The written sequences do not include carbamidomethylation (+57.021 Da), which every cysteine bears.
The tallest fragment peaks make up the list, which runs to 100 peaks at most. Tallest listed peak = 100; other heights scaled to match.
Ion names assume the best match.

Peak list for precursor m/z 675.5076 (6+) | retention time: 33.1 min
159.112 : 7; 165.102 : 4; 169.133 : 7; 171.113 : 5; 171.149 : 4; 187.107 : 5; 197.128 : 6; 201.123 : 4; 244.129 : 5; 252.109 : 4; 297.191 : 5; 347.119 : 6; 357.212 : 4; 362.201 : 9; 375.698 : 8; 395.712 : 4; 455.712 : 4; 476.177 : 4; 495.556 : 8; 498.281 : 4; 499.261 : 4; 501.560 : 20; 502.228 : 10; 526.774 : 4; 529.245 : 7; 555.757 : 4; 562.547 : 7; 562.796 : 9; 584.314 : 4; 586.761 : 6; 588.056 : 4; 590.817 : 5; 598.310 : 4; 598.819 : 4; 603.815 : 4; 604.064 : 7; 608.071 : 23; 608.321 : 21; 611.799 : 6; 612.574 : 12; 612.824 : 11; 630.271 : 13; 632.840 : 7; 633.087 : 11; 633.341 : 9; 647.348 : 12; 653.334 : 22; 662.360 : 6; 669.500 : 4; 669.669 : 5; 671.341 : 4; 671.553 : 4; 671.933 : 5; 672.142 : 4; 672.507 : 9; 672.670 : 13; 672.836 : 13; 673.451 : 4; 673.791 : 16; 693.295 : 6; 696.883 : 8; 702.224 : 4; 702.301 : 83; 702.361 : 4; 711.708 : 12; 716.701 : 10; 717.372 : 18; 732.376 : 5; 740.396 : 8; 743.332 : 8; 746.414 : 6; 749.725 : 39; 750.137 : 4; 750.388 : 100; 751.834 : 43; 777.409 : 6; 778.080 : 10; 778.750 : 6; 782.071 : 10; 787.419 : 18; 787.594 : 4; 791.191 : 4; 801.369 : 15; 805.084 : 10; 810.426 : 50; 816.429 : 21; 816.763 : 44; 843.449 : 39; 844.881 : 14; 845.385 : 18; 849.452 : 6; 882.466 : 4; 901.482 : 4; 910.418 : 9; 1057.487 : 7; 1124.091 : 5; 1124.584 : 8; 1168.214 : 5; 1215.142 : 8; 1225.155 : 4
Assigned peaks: 362.201: y3 +NTK | 499.261: y4 +H | 653.334: y6 +PG | 750.388: y7 +P | 375.698: y7^2 | 910.418: y8 +C | 455.712: y8^2 | 1057.487: y9 +F | 529.245: y9^2 | 586.761: y10^2 +D | 630.271: y11^2 +S | 673.791: y12^2 +S | 702.301: y13^2 +G | 751.834: y14^2 +V | 501.560: y14^3 | 801.369: y15^2 +V | 844.881: y16^2 +S | 197.128: b2 +VP | 526.774: b10^2 | 647.348: b12^2 +IQ | 696.883: b13^2 +V | 746.414: b14^2 +V | 711.708: b19^3 | 1124.091: b20^2 +N | 749.725: b20^3 | 787.419: b21^3 +I | 816.429: b22^3 +S | 849.452: b23^3 +V | 882.466: b24^3 +V | 901.482: b25^3 +G | 732.376: y7-18 | 693.295: y13-18^2 | 1215.142: b22-18^2 | 169.133: a2 | 672.507: parent-18^6 | 672.670: parent-17^6 | 159.112: internal SV-28 | 171.113: internal GL | 187.107: internal SV | 201.123: internal IS | 244.129: internal VGS | 252.109: internal HN | 347.119: internal GSSD | 672.836: parent-17^6+i | 816.763: b22^3+i | 845.385: y16^2+i | 1124.584: b20^2+i
Candidate sequences:
* VPGGLAEHKYIQVVYLHNNNISVVGSSDFCPPGHNTK - high
Modifications: only the fixed ones | Elemental formula: C180H275N51O54S | Monoisotopic mass: 4047.0061 Da | Explained intensity: 61% | Precursor neutral mass: 4047.002 Da | Order not shown by the fragments: V1-P2, G3-Y10, I11-Q12, Y15-N19, P32-G33, N35-K37

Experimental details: The proteins were cleaved with trypsin. The data were collected using HCD fragmentation.